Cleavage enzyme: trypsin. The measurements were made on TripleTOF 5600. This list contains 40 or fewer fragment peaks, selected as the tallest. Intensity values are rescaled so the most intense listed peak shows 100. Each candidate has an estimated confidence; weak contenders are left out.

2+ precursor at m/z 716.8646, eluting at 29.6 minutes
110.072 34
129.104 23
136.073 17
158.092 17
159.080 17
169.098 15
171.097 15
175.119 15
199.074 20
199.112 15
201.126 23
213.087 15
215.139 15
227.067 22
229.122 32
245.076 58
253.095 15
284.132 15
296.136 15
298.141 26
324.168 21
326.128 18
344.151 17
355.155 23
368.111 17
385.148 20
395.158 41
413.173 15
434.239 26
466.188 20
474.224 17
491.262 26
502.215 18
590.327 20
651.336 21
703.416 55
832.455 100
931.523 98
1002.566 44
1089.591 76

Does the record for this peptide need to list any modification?
No modifications to list.

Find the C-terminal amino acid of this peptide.
Arginine, symbol R.

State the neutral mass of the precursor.
M = (m/z − 1.00728) × 2 = 1431.715 Da.

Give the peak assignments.
* 175.119 = y1
* 434.239 = y4
* 491.262 = y5
* 590.327 = y6
* 703.416 = y7
* 832.455 = y8
* 931.523 = y9
* 1002.566 = y10
* 1089.591 = y11
* 245.076 = b2
* 344.151 = b3
* 502.215 = b5
* 158.092 = y1-NH3
* 474.224 = y5-NH3
* 227.067 = b2-H2O
* 413.173 = b4-H2O

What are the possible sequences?
EDVSAVEIVGGTTR
Assignment confidence: near certain, 99%

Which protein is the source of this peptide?
Heat shock protein 105 kDa (HSPH1, A0A5F9CER0), residues 333 to 346.

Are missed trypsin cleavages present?
The peptide contains none.

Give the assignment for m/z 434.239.
Assignment for m/z 434.239: y4, i.e. the last 4 residues (GTTR), charge 1+.